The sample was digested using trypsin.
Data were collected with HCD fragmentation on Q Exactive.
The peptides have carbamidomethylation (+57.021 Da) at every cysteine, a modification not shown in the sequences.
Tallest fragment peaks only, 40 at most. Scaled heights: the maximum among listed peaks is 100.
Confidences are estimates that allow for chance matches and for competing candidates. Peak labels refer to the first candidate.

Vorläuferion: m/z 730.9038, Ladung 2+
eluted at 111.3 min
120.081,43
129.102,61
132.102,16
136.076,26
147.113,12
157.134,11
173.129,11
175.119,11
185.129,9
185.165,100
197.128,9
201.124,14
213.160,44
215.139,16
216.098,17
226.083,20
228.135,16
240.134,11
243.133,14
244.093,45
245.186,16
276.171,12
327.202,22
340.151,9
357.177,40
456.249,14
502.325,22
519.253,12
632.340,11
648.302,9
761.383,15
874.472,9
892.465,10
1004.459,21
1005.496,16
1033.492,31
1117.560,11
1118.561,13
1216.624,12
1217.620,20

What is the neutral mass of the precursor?
It comes to 1459.793 Da, via (m/z − 1.00728) × 2.

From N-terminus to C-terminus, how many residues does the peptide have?
The peptide is 12 residues long.

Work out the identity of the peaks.
120.08 = imm. F; 132.10 = y1; 185.17 = a2; 213.16 = b2; 245.19 = y2; 327.20 = b3; 357.18 = int(LNE); 456.25 = b4; 502.33 = y4; 519.25 = int(ENFK); 874.47 = y7-18; 892.47 = y7; 1216.62 = b10

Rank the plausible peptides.
  VLNELENFKELI	99%

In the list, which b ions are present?
b2, b3, b4 and b10.

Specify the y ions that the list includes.
y1, y2, y4 and y7.